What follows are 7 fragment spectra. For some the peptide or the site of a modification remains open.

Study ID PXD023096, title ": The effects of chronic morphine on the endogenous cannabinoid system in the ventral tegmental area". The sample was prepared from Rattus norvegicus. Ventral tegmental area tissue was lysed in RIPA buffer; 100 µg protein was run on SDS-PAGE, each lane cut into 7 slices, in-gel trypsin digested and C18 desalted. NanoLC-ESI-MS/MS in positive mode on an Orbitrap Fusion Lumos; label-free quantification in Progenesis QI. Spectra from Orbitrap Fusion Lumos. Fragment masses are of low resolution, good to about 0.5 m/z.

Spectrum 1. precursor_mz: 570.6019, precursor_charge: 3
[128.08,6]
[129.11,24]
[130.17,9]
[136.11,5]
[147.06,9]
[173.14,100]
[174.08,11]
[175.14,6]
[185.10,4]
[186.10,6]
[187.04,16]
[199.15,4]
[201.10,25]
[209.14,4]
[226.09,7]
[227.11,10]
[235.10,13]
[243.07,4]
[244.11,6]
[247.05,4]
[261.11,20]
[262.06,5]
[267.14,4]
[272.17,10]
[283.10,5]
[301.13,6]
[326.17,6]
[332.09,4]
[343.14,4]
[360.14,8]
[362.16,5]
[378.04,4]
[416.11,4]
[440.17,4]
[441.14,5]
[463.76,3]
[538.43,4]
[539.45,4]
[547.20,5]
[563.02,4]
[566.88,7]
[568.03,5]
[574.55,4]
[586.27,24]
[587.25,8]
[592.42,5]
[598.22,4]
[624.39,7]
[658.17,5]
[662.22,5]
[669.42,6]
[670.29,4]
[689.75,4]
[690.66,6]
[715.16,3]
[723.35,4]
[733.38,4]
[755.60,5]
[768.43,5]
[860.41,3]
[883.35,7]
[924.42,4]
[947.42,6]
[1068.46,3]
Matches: {"SIMMDGKDVM[+15.9949]PEVNK": 0.99}
Modifications: oxidation on M10 | Explained intensity: 51%
Annotation:
m/z 129.11: y1-H2O
m/z 147.06: y1
m/z 173.14: a2
m/z 201.10: b2
m/z 243.07: y2-H2O
m/z 244.11: y2-NH3
m/z 261.11: y2
m/z 332.09: b3
m/z 343.14: y3-NH3
m/z 360.14: y3
m/z 566.88: y10 2+
m/z 586.27: y5
m/z 587.25: y5 isotope
m/z 624.39: y11 2+
m/z 689.75: y12 2+
m/z 733.38: y6
m/z 947.42: y8

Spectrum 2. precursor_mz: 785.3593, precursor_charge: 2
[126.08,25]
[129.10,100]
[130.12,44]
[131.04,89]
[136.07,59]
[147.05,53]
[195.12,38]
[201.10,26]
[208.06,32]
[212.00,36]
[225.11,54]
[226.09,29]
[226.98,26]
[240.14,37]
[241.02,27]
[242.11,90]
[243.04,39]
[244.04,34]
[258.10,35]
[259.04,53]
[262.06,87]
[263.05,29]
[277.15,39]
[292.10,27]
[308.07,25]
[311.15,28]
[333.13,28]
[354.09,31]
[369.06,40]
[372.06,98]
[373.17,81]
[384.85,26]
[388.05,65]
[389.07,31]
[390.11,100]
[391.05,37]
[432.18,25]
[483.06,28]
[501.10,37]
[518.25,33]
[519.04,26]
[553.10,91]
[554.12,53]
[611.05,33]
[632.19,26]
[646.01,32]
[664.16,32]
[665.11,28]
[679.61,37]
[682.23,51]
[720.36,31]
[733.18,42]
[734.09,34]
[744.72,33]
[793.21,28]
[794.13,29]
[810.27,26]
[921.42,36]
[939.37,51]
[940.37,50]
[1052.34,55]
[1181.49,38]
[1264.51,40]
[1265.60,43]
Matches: {"LQM[+15.9949]ELEQEYQDK": 0.99}
Modifications: oxidation on M3 | Explained intensity: 36%
Annotation:
m/z 136.07: Y immonium
m/z 147.05: y1
m/z 225.11: b2-NH3
m/z 242.11: b2
m/z 262.06: y2
m/z 372.06: b3-NH3
m/z 390.11: y3
m/z 391.05: y3 isotope
m/z 501.10: b4-NH3
m/z 518.25: b4
m/z 553.10: y4
m/z 682.23: y5
m/z 793.21: y6-NH3
m/z 810.27: y6
m/z 939.37: y7
m/z 1052.34: y8
m/z 1181.49: y9

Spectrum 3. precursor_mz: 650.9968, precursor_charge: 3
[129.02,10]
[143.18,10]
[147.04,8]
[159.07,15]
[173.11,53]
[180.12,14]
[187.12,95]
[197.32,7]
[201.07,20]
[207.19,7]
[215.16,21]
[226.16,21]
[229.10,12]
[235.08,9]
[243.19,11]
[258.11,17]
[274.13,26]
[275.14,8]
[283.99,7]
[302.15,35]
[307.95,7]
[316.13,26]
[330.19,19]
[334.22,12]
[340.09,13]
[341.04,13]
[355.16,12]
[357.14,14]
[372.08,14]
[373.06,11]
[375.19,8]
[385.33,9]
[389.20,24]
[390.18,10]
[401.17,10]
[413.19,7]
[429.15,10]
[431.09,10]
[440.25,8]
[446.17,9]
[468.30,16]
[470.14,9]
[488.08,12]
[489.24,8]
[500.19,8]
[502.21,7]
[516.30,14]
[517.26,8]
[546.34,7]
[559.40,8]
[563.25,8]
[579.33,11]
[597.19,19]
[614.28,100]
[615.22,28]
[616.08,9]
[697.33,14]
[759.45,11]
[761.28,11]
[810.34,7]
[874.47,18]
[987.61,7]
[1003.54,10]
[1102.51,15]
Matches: {"TIDWVSFVEIM[+15.9949]PQNQK": 0.99}
Modifications: oxidation on M11 | Explained intensity: 42%
Annotation:
m/z 147.04: y1
m/z 159.07: W immonium
m/z 187.12: a2
m/z 215.16: b2
m/z 258.11: y2-NH3
m/z 275.14: y2
m/z 302.15: a3
m/z 307.95: y5 2+
m/z 330.19: b3
m/z 389.20: y3
m/z 502.21: y8 2+
m/z 516.30: b4
m/z 614.28: y5
m/z 761.28: y6
m/z 874.47: y7
m/z 1003.54: y8
m/z 1102.51: y9

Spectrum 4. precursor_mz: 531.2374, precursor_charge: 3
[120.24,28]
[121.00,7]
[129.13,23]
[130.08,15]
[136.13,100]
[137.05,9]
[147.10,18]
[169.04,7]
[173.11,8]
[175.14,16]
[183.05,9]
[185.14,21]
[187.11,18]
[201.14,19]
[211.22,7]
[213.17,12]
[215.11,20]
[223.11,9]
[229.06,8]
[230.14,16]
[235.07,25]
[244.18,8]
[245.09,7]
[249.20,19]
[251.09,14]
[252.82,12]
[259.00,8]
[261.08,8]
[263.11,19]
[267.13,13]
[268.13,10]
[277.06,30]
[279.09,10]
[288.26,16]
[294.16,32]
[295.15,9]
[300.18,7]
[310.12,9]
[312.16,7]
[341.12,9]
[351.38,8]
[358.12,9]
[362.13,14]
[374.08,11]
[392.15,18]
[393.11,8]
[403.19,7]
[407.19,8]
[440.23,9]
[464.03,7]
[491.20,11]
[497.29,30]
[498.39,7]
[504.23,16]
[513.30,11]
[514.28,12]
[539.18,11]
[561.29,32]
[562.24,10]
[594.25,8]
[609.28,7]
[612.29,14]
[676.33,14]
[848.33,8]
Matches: {"VDFEFDYDGPLM[+15.9949]K": 0.99}
Modifications: oxidation on M12 | Explained intensity: 38%
Annotation:
m/z 129.13: y1-H2O
m/z 136.13: Y immonium
m/z 147.10: y1
m/z 187.11: a2
m/z 215.11: b2
m/z 252.82: y4 2+
m/z 277.06: y2-NH3
m/z 294.16: y2
m/z 362.13: b3
m/z 407.19: y3
m/z 491.20: b4
m/z 504.23: y4
m/z 561.29: y5
m/z 562.24: y5 isotope
m/z 676.33: y6

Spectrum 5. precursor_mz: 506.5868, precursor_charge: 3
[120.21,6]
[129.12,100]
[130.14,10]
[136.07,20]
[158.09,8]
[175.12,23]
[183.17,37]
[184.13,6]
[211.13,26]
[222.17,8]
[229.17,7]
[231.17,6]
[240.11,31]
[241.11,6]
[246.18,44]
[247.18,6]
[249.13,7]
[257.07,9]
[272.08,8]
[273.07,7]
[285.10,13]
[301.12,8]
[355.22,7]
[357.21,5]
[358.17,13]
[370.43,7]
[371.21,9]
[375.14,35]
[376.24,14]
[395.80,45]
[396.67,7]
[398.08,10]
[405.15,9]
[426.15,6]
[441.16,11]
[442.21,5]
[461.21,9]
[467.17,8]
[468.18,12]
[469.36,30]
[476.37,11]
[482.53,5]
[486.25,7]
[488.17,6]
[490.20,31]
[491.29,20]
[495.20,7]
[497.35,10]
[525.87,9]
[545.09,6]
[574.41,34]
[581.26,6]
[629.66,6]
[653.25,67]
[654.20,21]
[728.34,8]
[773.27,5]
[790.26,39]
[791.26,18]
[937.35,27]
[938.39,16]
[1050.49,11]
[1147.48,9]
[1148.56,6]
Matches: {"AEK[+42.0106]PLFHYDEAR": 0.70, "[+42.0106]-AEKPLFHYDEAR": 0.30}
The site of the modification is ambiguous.
Annotation for the leading candidate:
m/z 136.07: Y immonium
m/z 158.09: y1-NH3
m/z 175.12: y1
m/z 229.17: y2-NH3
m/z 246.18: y2
m/z 357.21: y3-H2O
m/z 358.17: y3-NH3
m/z 371.21: b3
m/z 375.14: y3
m/z 395.80: y6 2+
m/z 468.18: b4
m/z 469.36: y7 2+
m/z 490.20: y4
m/z 525.87: y8 2+
m/z 574.41: y9 2+
m/z 581.26: b5
m/z 653.25: y5
m/z 654.20: y5 isotope
m/z 728.34: b6
m/z 773.27: y6-NH3
m/z 790.26: y6
m/z 791.26: y6 isotope
m/z 937.35: y7
m/z 938.39: y7 isotope
m/z 1050.49: y8
m/z 1147.48: y9
m/z 1148.56: y9 isotope

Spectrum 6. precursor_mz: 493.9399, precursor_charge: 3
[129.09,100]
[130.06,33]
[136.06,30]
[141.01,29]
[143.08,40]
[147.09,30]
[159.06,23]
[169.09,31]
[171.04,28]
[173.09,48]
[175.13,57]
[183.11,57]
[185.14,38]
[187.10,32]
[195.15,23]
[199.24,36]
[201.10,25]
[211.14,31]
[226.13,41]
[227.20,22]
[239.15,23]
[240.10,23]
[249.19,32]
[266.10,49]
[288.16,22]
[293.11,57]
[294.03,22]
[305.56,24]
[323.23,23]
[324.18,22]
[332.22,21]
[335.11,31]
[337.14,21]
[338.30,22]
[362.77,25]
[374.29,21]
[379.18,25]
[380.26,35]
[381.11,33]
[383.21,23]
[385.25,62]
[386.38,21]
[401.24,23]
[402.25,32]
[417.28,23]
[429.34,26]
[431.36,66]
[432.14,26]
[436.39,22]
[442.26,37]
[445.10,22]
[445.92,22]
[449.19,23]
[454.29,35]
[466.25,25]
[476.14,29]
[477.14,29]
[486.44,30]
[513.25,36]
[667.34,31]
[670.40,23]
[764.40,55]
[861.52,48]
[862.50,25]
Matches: {"[-17.0265]-QGPPQKPPGPAGPIR": 0.99}
Modifications: ammonia loss on the N-terminus | Explained intensity: 29%
Annotation:
m/z 141.01: a2
m/z 169.09: b2
m/z 175.13: y1
m/z 266.10: b3
m/z 288.16: y2
m/z 383.21: y8 2+
m/z 385.25: y3
m/z 386.38: y3 isotope
m/z 431.36: y9 2+
m/z 442.26: y4
m/z 513.25: y5
m/z 667.34: y7
m/z 764.40: y8
m/z 861.52: y9
m/z 862.50: y9 isotope

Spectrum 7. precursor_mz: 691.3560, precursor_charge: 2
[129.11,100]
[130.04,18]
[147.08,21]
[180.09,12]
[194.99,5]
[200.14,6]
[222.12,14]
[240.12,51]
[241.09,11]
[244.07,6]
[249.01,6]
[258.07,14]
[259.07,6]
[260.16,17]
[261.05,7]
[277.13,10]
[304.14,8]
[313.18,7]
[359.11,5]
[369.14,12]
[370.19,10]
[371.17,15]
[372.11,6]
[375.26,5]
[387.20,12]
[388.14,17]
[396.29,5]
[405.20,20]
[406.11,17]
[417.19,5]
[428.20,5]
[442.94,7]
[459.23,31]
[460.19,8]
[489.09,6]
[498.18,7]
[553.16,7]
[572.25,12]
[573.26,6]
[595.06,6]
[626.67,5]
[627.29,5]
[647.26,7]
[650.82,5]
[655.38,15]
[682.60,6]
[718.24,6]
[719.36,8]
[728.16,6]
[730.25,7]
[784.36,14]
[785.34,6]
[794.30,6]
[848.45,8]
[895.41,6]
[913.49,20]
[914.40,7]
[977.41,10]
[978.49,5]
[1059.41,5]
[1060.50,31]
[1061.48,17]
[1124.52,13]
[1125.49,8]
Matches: {"EKFEEM[+15.9949]IAQIK": 0.99}
Modifications: oxidation on M6 | Explained intensity: 50%
Annotation:
m/z 129.11: y1-H2O
m/z 147.08: y1
m/z 240.12: b2-H2O
m/z 258.07: b2
m/z 260.16: y2
m/z 371.17: y3-NH3
m/z 387.20: b3-H2O
m/z 388.14: b3-NH3 or y3
m/z 405.20: b3
m/z 459.23: y4
m/z 460.19: y4 isotope
m/z 572.25: y5
m/z 573.26: y5 isotope
m/z 719.36: y6
m/z 848.45: y7
m/z 895.41: a7
m/z 977.41: y8
m/z 978.49: y8 isotope
m/z 1124.52: y9
m/z 1125.49: y9 isotope